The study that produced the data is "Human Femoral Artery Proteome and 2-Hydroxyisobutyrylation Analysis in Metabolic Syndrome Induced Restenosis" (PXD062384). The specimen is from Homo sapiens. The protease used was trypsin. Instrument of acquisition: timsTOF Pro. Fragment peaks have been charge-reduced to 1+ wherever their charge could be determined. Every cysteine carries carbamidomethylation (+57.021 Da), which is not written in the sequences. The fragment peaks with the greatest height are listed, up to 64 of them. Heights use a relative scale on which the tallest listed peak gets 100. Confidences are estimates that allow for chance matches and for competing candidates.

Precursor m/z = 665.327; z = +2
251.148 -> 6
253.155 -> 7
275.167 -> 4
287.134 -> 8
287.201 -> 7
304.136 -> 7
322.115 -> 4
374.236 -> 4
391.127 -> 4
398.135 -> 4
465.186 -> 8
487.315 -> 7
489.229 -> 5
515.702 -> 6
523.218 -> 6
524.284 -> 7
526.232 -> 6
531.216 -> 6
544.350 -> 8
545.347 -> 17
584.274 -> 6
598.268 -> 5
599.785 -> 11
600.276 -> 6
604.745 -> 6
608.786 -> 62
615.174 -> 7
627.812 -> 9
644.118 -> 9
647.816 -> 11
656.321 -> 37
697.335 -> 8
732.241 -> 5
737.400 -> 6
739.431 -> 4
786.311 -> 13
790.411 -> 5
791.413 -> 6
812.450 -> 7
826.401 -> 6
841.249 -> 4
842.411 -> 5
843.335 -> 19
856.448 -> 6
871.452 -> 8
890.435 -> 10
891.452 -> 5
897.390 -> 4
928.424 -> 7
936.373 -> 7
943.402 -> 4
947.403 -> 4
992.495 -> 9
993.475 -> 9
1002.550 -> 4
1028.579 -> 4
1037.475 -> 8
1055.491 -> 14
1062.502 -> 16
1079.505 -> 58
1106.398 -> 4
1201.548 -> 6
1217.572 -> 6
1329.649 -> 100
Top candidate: LHSSDMN(deam)GLVQK (98%)
Calculated monoisotopic mass: 1328.6395 Da; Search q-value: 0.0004; Protein match: Laminin subunit alpha-4 (LAMA4, Q16363)
Identified fragments: b2 at 251.148 | y2 at 275.167 | y3 at 374.236 | y4 at 487.315 | y5 at 544.350 | y11-18^2+ at 599.785 | y11-17^2+ at 600.276 | y11^2+ at 608.786 | prec-18^2+ at 656.321 | b7 at 786.311 | y7 at 790.411 | b8 at 843.335 | b10-18 at 1037.475 | b10 at 1055.491 | y10 at 1079.505 | prec at 1329.649